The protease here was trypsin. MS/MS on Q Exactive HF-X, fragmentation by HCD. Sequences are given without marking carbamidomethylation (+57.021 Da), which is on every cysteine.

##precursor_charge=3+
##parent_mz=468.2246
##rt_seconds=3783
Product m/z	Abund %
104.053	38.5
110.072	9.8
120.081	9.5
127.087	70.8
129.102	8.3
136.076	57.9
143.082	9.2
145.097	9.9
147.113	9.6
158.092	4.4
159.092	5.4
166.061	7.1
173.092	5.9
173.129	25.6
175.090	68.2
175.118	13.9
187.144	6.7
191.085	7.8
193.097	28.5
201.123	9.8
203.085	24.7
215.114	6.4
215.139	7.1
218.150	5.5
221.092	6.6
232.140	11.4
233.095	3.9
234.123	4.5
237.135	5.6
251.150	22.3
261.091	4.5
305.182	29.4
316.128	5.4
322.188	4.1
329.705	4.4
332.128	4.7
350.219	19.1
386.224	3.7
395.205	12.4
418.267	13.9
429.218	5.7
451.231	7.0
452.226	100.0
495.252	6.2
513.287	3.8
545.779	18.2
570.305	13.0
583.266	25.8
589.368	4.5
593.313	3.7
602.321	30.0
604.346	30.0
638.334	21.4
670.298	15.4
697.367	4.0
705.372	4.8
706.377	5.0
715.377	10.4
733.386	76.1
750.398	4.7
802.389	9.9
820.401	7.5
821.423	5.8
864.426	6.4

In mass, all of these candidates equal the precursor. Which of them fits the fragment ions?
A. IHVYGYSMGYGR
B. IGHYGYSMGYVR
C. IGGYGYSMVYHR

Candidate A, IHVYGYSMGYGR. Matched b and y fragment ions: 11 for A, 1 for B and 1 for C.

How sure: firm
Annotation: 104.053 (Imm-M); 110.072 (Imm-H); 136.076 (Imm-Y); 158.092 (y1-NH3); 175.118 (y1); 215.114 (y2-NH3); 232.140 (y2); 251.150 (b2); 350.219 (b3); 395.205 (y3); 452.226 (y4); 513.287 (b4); 570.305 (b5); 583.266 (y5); 670.298 (y6); 802.389 (b7-H2O); 820.401 (b7)
Looks chimeric with: AMEWISAK (2+), giving 147.113 (y1); 203.085 (b2); 218.150 (y2); 305.182 (y3); 332.128 (b3); 418.267 (y4); 604.346 (y5); 733.386 (y6); 864.426 (y7)